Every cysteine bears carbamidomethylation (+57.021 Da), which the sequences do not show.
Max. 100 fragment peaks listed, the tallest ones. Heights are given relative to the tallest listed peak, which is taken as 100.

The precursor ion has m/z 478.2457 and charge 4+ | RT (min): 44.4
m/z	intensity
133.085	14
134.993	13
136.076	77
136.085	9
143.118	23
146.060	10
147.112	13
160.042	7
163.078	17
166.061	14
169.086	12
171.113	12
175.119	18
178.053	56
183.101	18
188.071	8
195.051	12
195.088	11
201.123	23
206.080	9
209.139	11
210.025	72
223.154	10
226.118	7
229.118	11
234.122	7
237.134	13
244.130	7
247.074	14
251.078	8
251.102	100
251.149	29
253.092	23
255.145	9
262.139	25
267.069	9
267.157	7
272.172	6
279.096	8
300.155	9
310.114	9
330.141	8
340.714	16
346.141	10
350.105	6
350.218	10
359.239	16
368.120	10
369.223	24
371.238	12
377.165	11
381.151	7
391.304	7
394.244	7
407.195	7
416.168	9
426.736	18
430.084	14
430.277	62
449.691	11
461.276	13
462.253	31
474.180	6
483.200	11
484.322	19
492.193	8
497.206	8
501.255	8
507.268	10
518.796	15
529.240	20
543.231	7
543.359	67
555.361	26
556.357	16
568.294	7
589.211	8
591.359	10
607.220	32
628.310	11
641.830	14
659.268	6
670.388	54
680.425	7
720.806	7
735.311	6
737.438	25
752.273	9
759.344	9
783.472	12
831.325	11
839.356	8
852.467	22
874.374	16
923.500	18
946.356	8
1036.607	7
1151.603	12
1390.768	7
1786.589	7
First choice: DYIHVMDLADGHIAALR
Conf.: 99%
Elemental formula: C84H132N24O25S
Calculated monoisotopic mass: 1908.9516 Da
Backbone bonds with an ion: 13 of 16
Residues whose order the peaks leave open: D1-Y2, I3-H4, A15-L16
Explained peaks: a2 (251.102), immonium Y (136.076), y5 (543.359), y4 (430.277), y9++ (462.253), y7 (737.438), y7++ (369.223), y8 (852.467), b4 (529.240), y1 (175.119), y8++ (426.736), y9 (923.500), y6++ (340.714), y3 (359.239), b7 (874.374), y10++ (518.796), y12++ (641.830), y11 (1151.603), int. HVMD (483.200), b5 (628.310), int. VMD (346.141), int. IHV (350.218), b6 (759.344), int. DLA (300.155), int. DGH (310.114), b2 (279.096), int. ADGH (381.151), y6 (680.425)

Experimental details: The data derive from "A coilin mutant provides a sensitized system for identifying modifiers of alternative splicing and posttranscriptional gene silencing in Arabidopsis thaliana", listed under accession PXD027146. Source organism: Arabidopsis thaliana. Experimental condition: strain: Col-0; material: seedlings; time: 2 weeks old. The protease used was trypsin. Acquired on Q Exactive with HCD.